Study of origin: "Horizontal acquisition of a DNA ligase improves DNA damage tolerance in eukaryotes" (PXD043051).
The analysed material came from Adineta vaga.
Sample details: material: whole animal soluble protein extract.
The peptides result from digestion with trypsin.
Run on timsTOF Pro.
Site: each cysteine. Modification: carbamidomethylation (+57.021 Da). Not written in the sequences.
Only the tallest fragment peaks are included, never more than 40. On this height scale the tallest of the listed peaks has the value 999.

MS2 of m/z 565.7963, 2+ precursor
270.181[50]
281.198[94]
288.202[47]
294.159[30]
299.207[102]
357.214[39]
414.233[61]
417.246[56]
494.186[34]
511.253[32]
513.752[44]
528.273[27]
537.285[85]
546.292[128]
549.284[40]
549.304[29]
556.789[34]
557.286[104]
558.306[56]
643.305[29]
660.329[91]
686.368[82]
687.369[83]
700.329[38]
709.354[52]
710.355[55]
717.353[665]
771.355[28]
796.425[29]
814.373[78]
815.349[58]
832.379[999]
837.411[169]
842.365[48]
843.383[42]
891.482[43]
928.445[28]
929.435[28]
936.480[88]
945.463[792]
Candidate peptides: {"GKLDGNEELR": "very strong"}
Precursor mass error: +4.7 ppm | Backbone bonds with an ion: 8 of 9 | Neutral mass: 1129.578 Da | Residues the ladder does not order: L9-R10
Peak annotations: {"y2 +LR": 288.20, "y3 +E": 417.25, "y4 +E": 546.29, "y5 +N": 660.33, "y6 +G": 717.35, "y7 +D": 832.38, "y8 +L": 945.46, "y9(2+) +K": 537.29, "b3 +GKL": 299.21, "b4 +D": 414.23, "b8": 843.38, "y4-H2O": 528.27, "y5-NH3": 643.31, "y6-NH3": 700.33, "y7-H2O": 814.37, "y7-NH3": 815.35, "y8-NH3": 928.45, "b3-H2O": 281.20, "precursor-H2O(2+)": 556.79, "precursor-NH3(2+)": 557.29, "internal KLD": 357.21}